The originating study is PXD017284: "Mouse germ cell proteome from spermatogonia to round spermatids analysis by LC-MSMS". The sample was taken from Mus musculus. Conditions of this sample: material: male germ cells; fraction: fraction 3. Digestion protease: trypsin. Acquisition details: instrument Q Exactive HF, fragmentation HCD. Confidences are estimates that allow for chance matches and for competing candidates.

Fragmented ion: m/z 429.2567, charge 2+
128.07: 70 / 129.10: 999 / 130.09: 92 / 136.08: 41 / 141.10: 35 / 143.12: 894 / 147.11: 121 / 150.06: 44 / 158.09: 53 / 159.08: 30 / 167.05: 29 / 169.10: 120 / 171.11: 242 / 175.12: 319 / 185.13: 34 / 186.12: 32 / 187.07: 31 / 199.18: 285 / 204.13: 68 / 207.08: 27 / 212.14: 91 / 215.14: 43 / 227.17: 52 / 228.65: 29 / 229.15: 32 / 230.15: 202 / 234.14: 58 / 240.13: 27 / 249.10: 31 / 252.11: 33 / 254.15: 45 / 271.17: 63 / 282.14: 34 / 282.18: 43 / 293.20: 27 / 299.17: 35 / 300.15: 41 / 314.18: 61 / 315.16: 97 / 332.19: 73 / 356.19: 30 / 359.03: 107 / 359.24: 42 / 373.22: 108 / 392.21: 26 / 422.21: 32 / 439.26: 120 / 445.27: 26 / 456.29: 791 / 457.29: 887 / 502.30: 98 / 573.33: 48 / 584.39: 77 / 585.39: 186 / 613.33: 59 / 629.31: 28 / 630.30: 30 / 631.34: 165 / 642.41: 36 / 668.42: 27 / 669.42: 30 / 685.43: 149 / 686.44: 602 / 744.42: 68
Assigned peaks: y1 at 147.11 | y2 at 204.13 | y3 at 332.19 | y4 at 445.27 | y5 at 502.30 | y6 at 631.34 | y7 at 744.42 | b2 at 227.17 | y1-18 at 129.10 | y1-17 at 130.09 | y2-18 at 186.12 | y3-18 at 314.18 | y3-17 at 315.16 | y6-18 at 613.33 | a2 at 199.18
Interpretation: LLEGLQGK
Reliability: fairly high, 90%
Modifications: none; Molecular formula: C38H68N10O12; Backbone bonds with an ion: 7 of 7; Measured neutral mass: 856.499 Da; Order not fixed by the main ion series: none